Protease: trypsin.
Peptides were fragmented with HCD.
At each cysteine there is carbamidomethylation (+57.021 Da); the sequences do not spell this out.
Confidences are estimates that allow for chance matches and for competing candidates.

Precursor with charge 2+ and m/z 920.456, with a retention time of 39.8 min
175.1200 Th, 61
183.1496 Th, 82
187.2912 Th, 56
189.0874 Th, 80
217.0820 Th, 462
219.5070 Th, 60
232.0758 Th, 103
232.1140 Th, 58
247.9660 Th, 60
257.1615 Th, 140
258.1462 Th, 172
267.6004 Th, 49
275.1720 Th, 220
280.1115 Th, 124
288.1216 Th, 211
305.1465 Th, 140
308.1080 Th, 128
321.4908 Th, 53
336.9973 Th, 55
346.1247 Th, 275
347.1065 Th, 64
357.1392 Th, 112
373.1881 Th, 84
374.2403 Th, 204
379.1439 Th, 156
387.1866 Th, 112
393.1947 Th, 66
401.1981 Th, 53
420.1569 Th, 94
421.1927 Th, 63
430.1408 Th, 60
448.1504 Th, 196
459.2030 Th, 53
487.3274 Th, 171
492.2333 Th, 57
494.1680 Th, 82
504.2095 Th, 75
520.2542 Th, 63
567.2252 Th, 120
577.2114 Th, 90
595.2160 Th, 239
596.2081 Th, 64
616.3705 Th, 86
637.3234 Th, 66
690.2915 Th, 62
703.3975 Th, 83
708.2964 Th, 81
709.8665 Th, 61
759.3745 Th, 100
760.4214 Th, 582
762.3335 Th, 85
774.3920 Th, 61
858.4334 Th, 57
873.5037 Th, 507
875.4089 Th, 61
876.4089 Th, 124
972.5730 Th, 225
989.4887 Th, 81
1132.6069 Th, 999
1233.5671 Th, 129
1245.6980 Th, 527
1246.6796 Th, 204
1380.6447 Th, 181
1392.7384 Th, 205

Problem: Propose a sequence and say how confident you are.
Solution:
  TDACFICVIGSELVQK (99%)

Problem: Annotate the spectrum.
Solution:
275.1720 y(2)
374.2403 y(3)
487.3274 y(4)
616.3705 y(5)
703.3975 y(6)
760.4214 y(7)
873.5037 y(8)
972.5730 y(9)
1132.6069 y(10)
1245.6980 y(11)
1392.7384 y(12)
217.0820 b(2)
288.1216 b(3)
448.1504 b(4)
595.2160 b(5)
708.2964 b(6)
257.1615 y(2)-H2O
258.1462 y(2)-NH3
430.1408 b(4)-H2O
577.2114 b(5)-H2O
690.2915 b(6)-H2O
189.0874 a(2)
420.1569 a(4)
567.2252 a(5)
232.0758 int AC
280.1115 int CF-CO
308.1080 int CF
373.1881 int ICV
379.1439 int ACF
387.1866 int IGSE
421.1927 int CFI
494.1680 int DACF